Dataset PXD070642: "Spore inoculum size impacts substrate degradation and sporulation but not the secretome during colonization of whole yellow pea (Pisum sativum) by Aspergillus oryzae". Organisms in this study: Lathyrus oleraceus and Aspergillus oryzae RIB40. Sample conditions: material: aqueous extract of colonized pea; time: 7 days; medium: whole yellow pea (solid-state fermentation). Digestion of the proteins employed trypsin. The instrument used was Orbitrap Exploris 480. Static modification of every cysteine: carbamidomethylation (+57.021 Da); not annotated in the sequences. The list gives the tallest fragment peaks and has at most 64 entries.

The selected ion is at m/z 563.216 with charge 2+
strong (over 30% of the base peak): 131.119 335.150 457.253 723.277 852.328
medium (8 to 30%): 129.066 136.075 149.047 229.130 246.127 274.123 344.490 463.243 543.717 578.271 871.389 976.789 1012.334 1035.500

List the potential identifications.
LCESDADCR (near certain, 99%)

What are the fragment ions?
246.127 -> a2, 274.123 -> b2, 335.150 -> y2, 723.277 -> y6, 852.328 -> y7, 1012.334 -> y8

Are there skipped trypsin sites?
No missed cleavages.

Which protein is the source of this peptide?
Albumin-1 A (P62926, Pisum sativum), residues 75 to 83 (other genes whose proteins hold it: 9).